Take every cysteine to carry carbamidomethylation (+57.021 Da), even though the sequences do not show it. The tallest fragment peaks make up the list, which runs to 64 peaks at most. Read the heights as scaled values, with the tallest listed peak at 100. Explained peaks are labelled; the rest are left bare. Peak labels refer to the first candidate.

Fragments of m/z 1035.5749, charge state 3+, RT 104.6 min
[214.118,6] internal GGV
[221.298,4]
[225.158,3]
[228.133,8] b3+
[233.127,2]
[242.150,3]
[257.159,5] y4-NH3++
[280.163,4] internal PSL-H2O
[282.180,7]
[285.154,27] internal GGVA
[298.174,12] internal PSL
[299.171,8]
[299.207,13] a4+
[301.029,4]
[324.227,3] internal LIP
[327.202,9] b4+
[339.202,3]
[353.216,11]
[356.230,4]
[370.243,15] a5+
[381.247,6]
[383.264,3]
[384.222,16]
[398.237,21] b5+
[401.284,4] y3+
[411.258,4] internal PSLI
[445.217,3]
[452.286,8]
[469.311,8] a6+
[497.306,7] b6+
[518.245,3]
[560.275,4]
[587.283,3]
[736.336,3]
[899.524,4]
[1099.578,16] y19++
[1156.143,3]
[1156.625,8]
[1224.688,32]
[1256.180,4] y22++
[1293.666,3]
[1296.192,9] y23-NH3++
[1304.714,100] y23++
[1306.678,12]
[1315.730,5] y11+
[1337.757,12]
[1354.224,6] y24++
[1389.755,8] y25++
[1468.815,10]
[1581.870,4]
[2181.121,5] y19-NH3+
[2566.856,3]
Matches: {"LGGVAVPSLIPLLVSEEDEIRQSATEIIR": "90%"}
PTMs: none; Formula: C137H234N36O45; Theoretical neutral mass: 3103.7129 Da; Cleavages seen: 8 of 28; From protein: HEAT repeat domain-containing protein (NITMOv2_4495, A0A0K2GJ17); Protein positions: 157-185; Organism: Nitrospira moscoviensis; Observed mass: 3103.703 Da; Residues the ladder does not order: L1-G3, S8-I10, P11-D18, E19-E26, I27-R29

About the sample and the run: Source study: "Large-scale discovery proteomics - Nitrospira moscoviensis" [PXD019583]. The sample material stems from Nitrospira moscoviensis. Conditions of this sample: run type: fraction series; strain: M-1; genome: NZ_CP011801.1; material: cells; medium: NOB mineral salts medium with nitrite; setting: membrane bioreactor, steady state; extract: soluble protein fraction, high pH reversed-phase fractionated; fraction: high pH fraction 7. The protease here was trypsin. The instrument in this experiment was Q Exactive.